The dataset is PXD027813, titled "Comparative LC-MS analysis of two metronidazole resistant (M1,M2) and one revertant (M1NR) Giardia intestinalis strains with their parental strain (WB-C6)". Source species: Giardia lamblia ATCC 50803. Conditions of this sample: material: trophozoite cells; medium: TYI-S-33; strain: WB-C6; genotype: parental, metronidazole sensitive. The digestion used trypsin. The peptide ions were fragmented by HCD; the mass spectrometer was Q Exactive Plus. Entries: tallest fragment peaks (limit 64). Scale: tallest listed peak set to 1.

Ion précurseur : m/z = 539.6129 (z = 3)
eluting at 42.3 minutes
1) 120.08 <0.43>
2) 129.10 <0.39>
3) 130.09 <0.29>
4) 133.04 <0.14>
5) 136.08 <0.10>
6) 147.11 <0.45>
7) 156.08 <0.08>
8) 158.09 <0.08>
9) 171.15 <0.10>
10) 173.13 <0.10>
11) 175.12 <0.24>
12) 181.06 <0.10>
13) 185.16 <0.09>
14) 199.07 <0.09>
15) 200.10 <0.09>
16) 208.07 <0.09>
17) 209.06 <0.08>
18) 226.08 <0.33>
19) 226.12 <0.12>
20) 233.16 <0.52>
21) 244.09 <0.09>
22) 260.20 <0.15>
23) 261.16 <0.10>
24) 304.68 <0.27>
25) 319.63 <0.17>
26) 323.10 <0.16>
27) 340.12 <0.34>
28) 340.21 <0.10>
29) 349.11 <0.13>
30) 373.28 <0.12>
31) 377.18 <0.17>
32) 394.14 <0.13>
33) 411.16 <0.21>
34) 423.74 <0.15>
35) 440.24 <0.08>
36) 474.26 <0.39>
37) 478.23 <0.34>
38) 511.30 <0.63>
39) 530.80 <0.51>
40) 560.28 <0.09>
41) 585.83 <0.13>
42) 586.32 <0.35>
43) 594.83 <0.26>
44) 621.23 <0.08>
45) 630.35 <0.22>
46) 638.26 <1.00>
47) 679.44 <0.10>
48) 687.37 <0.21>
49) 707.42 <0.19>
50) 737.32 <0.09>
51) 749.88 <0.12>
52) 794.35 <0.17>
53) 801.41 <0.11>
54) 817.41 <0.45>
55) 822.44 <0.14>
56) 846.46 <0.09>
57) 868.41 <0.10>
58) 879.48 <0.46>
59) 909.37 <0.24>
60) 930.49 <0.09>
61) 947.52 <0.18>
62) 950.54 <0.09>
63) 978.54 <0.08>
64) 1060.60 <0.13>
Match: ENNAQLTSDRDILK, probability 99%
PTMs: none
Molecular formula: C66H113N21O26
Theoretical neutral mass: 1615.8166 Da
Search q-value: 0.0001
Source protein: Ankyrin repeat protein 3 (GL50803_0012139, A8B9H1)
Neutral mass: 1615.817 Da
Annotated peaks: {"129.10": "y1-H2O", "130.09": "y1-NH3", "147.11": "y1", "226.08": "b2-H2O", "244.09": "b2", "260.20": "y2", "340.12": "b3-H2O", "373.28": "y3", "411.16": "b4-H2O", "423.74": "y7++", "474.26": "y8++", "530.80": "y9++", "585.83": "y10-H2O++", "586.32": "y10-NH3++", "594.83": "y10++", "630.35": "y11++", "687.37": "y12++", "846.46": "y7", "930.49": "y8-NH3", "947.52": "y8", "1060.60": "y9"}